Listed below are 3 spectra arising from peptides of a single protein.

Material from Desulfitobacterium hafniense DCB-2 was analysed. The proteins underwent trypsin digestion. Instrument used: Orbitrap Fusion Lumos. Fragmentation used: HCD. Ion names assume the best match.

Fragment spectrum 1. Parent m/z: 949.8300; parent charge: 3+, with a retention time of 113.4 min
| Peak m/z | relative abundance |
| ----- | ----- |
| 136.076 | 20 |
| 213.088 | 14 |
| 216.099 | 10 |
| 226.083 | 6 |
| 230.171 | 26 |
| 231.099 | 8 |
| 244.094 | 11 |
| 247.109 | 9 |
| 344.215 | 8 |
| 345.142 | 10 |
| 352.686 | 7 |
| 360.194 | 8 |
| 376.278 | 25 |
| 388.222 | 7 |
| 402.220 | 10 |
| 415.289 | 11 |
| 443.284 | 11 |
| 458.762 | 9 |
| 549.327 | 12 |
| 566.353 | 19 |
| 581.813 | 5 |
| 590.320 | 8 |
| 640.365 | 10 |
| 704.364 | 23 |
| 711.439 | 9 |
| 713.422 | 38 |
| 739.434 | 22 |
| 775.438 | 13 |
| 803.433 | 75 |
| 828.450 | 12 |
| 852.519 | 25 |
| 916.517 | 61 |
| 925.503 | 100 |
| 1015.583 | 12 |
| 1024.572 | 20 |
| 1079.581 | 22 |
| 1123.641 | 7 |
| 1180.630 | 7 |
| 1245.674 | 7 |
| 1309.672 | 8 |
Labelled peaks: 376.278 -> y1; 566.353 -> y2; 713.422 -> y3; 828.450 -> y4; 925.503 -> y5; 1024.572 -> y6; 1123.641 -> y7; 344.215 -> b1; 443.284 -> b2; 590.320 -> b3; 704.364 -> b5; 803.433 -> b6; 916.517 -> b7; 1079.581 -> b8; 1180.630 -> b9; 1309.672 -> b10; 549.327 -> y2-NH3; 640.365 -> b5-CH4SO; 739.434 -> b6-CH4SO; 852.519 -> b7-CH4SO; 1015.583 -> b8-CH4SO; 1245.674 -> b10-CH4SO; 415.289 -> a2; 775.438 -> a6; 213.088 -> int. PD; 216.099 -> int. TN; 226.083 -> int. NE-H2O; 231.099 -> int. TE; 244.094 -> int. NE; 345.142 -> int. TNE; 136.076 -> Y immonium; 230.171 -> tag ion
Matches:
1) [TMT6plex]-NVM[Oxidation]GGVLYTEATNEVVPDFW[Trp->Kynurenin]K[TMT6plex] [fairly high]

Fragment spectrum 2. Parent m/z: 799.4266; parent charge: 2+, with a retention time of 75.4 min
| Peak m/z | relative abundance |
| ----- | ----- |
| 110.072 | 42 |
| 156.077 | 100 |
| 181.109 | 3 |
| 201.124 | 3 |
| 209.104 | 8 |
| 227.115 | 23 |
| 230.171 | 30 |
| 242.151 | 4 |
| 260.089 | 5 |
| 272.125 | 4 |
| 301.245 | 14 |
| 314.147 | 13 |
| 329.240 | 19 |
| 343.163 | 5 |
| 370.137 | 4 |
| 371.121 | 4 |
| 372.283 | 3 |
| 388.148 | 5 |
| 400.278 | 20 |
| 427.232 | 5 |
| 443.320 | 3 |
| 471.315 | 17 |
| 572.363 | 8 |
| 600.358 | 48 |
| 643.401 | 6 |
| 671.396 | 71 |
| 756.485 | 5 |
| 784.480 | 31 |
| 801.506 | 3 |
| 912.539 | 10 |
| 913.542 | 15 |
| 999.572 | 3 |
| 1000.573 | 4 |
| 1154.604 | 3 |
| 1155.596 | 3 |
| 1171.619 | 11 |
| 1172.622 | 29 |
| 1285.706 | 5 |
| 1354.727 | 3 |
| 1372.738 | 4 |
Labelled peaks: 156.077 -> y1; 227.115 -> y2; 314.147 -> y3; 427.232 -> y4; 329.240 -> b1; 400.278 -> b2; 471.315 -> b3; 600.358 -> b4; 671.396 -> b5; 784.480 -> b6; 912.539 -> b7; 999.572 -> b8; 1171.619 -> b10; 209.104 -> y2-H2O; 1154.604 -> b10-NH3; 301.245 -> a1; 372.283 -> a2; 443.320 -> a3; 572.363 -> a4; 643.401 -> a5; 756.485 -> a6; 201.124 -> int. LS; 242.151 -> int. IQ; 260.089 -> int. SGD; 272.125 -> int. AAE; 343.163 -> int. AAEA; 388.148 -> int. QSGD; 110.072 -> H immonium; 230.171 -> tag ion
Matches:
1) [TMT6plex]-VAAEAIQSGDLSAH [high]

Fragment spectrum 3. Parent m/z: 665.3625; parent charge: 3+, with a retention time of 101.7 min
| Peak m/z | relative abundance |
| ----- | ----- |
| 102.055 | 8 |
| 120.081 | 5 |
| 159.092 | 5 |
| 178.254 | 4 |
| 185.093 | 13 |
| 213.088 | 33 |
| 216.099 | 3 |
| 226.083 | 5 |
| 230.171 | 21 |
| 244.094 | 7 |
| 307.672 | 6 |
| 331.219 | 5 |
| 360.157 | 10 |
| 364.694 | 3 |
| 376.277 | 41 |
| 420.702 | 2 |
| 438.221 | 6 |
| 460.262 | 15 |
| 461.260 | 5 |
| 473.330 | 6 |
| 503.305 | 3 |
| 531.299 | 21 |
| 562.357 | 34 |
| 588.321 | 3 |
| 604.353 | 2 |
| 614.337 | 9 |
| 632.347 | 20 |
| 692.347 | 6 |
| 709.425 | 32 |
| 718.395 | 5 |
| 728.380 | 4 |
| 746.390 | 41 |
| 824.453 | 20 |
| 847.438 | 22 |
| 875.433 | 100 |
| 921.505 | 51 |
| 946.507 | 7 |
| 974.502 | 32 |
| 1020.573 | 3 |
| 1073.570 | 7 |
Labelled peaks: 376.277 -> y1; 562.357 -> y2; 709.425 -> y3; 824.453 -> y4; 921.505 -> y5; 461.260 -> y5++; 1020.573 -> y6; 331.219 -> b1; 460.262 -> b2; 531.299 -> b3; 632.347 -> b4; 746.390 -> b5; 875.433 -> b6; 974.502 -> b7; 1073.570 -> b8; 614.337 -> b4-H2O; 728.380 -> b5-H2O; 503.305 -> a3; 604.353 -> a4; 718.395 -> a5; 847.438 -> a6; 946.507 -> a7; 185.093 -> int. PD-CO; 213.088 -> int. PD; 216.099 -> int. TN; 226.083 -> int. NE-H2O; 244.094 -> int. NE; 360.157 -> int. PDF; 102.055 -> E immonium; 120.081 -> F immonium; 159.092 -> W immonium; 230.171 -> tag ion
Matches:
1) [TMT6plex]-TEATNEVVPDFWK[TMT6plex] [high]

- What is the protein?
  Electron-transferring-flavoprotein dehydrogenase (Dhaf_2774, B8FX79).

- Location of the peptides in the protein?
  NVMGGVLYTEATNEVVPDFWK (42-62), TEATNEVVPDFWK (50-62), VAAEAIQSGDLSAH (328-341).

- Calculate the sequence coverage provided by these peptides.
  The sequence coverage is 35 of 430 residues, equal to 8%.